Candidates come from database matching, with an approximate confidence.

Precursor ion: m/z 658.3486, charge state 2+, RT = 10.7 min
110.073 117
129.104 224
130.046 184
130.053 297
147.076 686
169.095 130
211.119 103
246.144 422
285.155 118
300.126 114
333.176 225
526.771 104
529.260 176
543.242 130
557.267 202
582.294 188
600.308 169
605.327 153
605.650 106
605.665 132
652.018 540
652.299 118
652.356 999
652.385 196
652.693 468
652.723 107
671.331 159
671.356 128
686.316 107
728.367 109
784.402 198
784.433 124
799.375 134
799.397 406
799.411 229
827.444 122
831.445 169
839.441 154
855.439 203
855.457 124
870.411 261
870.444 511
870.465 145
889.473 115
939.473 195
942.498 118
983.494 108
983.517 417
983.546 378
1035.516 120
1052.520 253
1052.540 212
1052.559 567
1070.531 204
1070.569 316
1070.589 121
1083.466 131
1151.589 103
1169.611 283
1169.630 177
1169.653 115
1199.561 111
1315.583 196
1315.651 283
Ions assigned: y1 +Q = 147.076, y2 +V = 246.144, y3 +S = 333.176, b5 = 529.260, b6 +A = 600.308, b7 +A = 671.331, b8 +Q = 799.397, b9 +A = 870.444, b10 +L = 983.517, b11 +S = 1070.531, b12 +V = 1169.611, b6-H2O = 582.294, b11-H2O = 1052.540, b11-H2O++ = 526.771, b12-H2O = 1151.589
Possible sequences:
1. AAEEKAAQALSVQ - high, 99%
Calculated monoisotopic mass: 1314.6779 Da
Mass error: +3.6 ppm
Matched intensity: 30%
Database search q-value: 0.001
Taxon: Homo sapiens
Neutral mass: 1314.683 Da
Order taken from the database: A1-K5

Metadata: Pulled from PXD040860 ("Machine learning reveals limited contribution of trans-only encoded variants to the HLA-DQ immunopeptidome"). The specimen is from Homo sapiens. Peptides analyzed as is, no protease digest. The mass spectrometer used for acquisition was TripleTOF 5600.